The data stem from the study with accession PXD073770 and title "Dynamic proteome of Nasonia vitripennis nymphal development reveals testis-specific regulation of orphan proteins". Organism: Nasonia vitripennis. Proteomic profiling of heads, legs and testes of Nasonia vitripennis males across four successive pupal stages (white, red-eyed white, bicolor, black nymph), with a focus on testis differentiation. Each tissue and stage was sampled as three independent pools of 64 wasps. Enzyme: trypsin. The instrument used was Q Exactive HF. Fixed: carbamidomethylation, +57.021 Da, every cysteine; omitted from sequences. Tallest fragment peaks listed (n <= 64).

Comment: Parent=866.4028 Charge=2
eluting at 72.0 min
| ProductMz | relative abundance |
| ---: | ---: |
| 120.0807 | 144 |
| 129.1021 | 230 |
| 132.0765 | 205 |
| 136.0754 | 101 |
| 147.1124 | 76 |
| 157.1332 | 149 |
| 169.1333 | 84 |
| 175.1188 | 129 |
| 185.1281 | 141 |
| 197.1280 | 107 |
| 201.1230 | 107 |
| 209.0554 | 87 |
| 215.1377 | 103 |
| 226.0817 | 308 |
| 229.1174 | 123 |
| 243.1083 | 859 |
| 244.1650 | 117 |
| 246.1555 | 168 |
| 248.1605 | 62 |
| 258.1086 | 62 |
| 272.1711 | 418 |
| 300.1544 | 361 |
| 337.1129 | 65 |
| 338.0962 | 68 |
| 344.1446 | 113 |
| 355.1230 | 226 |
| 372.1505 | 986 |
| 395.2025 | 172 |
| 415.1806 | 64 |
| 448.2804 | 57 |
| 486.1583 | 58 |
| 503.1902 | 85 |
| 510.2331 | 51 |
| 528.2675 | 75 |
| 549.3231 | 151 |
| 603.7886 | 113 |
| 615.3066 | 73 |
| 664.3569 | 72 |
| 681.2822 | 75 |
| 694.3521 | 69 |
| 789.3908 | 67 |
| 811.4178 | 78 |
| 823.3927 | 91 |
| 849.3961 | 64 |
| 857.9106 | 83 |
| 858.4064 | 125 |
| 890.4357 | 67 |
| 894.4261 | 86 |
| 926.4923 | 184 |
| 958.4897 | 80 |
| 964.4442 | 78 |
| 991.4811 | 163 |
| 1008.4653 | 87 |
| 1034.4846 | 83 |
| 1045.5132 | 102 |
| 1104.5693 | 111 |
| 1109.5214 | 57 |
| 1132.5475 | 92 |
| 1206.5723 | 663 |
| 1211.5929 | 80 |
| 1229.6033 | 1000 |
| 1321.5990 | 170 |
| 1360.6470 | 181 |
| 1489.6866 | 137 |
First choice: NQEMPSSFFDTSITK [99%]
Modifications: none; Calculated monoisotopic mass: 1730.7822 Da; Matched intensity: 52%; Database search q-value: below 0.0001; Observed mass: 1730.791 Da
Fragment annotation: [(1229.60, "y11"), (372.15, "b3"), (243.11, "b2"), (226.08, "b2-NH3"), (129.10, "y1-H2O"), (355.12, "b3-NH3"), (1360.65, "y12"), (549.32, "y5"), (120.08, "imm(F)"), (1489.69, "y13"), (197.13, "internal IT-H2O"), (201.12, "internal SI"), (215.14, "internal IT"), (1045.51, "y9"), (1132.55, "y10"), (503.19, "b4"), (958.49, "y8"), (1211.59, "y11-H2O"), (811.42, "y7"), (147.11, "y1"), (681.28, "internal PSSFFD"), (615.31, "y11++"), (664.36, "y6"), (248.16, "y2"), (258.11, "internal QE"), (448.28, "y4")]